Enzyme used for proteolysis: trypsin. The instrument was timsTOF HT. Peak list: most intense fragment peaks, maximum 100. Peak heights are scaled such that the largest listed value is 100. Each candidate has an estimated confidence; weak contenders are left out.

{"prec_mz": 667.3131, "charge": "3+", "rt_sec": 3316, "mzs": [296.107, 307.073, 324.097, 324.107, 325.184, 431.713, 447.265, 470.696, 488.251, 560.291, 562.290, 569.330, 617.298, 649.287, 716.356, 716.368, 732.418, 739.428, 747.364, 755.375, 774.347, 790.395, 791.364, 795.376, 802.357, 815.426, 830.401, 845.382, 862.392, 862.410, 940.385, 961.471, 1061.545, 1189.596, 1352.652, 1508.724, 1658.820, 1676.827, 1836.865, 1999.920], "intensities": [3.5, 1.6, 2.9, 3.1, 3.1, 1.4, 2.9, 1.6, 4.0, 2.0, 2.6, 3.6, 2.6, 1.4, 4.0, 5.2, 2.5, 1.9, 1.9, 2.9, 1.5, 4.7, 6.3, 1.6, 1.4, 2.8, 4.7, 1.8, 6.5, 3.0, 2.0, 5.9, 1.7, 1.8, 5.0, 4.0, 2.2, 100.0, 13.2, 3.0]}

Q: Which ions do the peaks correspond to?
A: 447.27 is y4, 562.29 is y5, 791.36 is y7, 862.41 is y8, 961.47 is y9, 1189.60 is y11, 1352.65 is y12, 1508.72 is y14, 790.40 is y15++, 1676.83 is y16, 1836.87 is y17, 324.10 is b2, 940.39 is b8, 774.35 is y7-NH3, 845.38 is y8-NH3, 1658.82 is y16-H2O, 830.40 is y16-NH3++, 296.11 is a2, 1999.92 is precursor, 488.25 is int. PAGVY, 617.30 is int. PAGVYE

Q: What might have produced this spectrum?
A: YC[+57.0215]PAGVYEVVANDDGSKR
Confidence: 99%
Alternatives: none

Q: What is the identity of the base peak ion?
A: Ion: y16. m/z: 1676.827. Corresponds to the last 16 residues (PAGVYEVVANDDGSKR), charge 1+.

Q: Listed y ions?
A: y4, y5, y7, y8, y9, y11, y12, y14, y15, y16 and y17.

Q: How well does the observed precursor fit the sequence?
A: With a calculated m/z of 667.3108, the error comes to +3.5 ppm.